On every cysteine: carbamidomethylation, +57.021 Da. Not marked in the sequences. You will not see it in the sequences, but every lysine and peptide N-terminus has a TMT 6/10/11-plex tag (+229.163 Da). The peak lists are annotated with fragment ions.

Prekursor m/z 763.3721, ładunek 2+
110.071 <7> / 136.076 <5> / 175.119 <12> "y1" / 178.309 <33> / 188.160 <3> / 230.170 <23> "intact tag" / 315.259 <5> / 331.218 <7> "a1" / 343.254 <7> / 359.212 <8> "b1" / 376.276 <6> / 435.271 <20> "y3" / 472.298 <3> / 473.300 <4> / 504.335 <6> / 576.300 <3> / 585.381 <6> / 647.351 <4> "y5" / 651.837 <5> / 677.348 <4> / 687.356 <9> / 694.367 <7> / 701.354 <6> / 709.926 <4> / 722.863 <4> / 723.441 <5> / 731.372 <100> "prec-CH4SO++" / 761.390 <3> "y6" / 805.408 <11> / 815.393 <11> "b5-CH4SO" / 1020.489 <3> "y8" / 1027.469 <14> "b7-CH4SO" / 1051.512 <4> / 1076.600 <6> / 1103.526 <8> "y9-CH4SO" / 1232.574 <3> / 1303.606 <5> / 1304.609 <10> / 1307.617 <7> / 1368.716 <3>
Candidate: EM(ox)MQNPDFLR
Confidence: 80%
Next best: EMM(ox)QNPDFLR - 10%
Positional isomers that this scan does not fully resolve.

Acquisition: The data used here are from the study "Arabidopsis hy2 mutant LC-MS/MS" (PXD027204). Species: Arabidopsis thaliana. Recorded for this sample: strain: Col-4; material: seedlings; genotype: wild type; medium: half-strength Murashige and Skoog, 1% sucrose, agar; fraction: 5. Protease used: trypsin. The fragmentation method was HCD, and the measurements were made on Orbitrap Fusion Lumos.